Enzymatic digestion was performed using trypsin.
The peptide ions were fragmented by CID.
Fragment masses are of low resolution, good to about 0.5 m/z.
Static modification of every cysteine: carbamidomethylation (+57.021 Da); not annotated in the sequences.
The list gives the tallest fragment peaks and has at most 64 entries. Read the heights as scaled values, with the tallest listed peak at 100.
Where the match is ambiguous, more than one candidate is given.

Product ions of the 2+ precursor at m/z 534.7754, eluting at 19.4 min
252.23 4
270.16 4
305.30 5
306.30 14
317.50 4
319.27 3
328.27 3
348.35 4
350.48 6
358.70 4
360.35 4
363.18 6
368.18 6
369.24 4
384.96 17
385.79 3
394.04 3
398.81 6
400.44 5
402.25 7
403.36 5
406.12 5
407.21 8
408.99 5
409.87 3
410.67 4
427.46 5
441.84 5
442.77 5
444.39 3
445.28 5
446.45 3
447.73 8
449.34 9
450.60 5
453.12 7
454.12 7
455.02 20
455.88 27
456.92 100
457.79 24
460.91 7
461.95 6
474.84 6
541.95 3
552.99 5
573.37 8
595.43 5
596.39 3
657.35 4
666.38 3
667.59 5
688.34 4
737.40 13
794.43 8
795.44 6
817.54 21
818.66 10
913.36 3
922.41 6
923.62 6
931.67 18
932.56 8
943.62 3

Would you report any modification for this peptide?
Negative.

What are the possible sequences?
1. HNEDVAAGKK (0.99)

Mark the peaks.
b(2) (252.23); b(3)-H2O (363.18); y(6) (573.37); b(5) (595.43); b(6) (666.38); b(7) (737.40); b(8) (794.43); y(8) (817.54); y(8) 13C (818.66); b(9) (922.41); y(9) (931.67); y(9) 13C (932.56)

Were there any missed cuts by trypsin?
Number missed: 1, directly after K9.

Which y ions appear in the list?
y6, y8 and y9.

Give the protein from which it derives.
Electron transfer flavoprotein-ubiquinone oxidoreductase (B9G79_13825, A0A1Z3NAT1, Bdellovibrio bacteriovorus), residues 43 to 52 (not unique: other genes encoding it, 1).